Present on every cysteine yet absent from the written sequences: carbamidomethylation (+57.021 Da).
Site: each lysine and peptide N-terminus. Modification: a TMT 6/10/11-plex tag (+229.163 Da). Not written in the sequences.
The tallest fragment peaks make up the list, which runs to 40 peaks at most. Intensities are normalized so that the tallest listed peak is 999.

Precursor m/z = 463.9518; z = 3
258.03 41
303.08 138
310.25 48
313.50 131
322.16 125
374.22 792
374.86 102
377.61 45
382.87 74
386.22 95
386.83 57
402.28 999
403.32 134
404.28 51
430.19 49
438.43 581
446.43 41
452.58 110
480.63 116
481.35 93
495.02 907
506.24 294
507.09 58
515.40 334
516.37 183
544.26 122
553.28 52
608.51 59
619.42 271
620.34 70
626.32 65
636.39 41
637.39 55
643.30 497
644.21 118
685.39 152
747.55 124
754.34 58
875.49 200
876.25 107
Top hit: LYIQQIVQR
P(correct): 99%
Calculated mass: 1388.8343 Da | Precursor error: -0.5 ppm | Intensity explained: 79% | Cleavages seen: 7 of 8 | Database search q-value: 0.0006
Peak annotations:
y4++ 258.03
y2+ 303.08
y5++ 322.16
b4++ 374.22
y6++ 386.22
y3+ 402.28
y3+ isotope 403.32
b5++ 438.43
b6++ 495.02
b2+ 506.24
b2+ isotope 507.09
y4+ 515.40
b7++ 544.26
b8++ 608.51
b3+ 619.42
b3+ isotope 620.34
y5-NH3+ 626.32
y5+ 643.30
y5+ isotope 644.21
b4+ 747.55
b5+ 875.49

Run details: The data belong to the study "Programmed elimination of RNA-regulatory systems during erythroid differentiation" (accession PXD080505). The study covers Homo sapiens and Mus musculus. Sample conditions: material: sorted blood reticulocytes; method: TMT multiplexed, SPS-MS3 with FAIMS; fraction: BPRP fraction 08. For digestion, trypsin was used. Precursor fragmentation: CID. Fragments were measured at unit resolution, so match them within 0.5 m/z.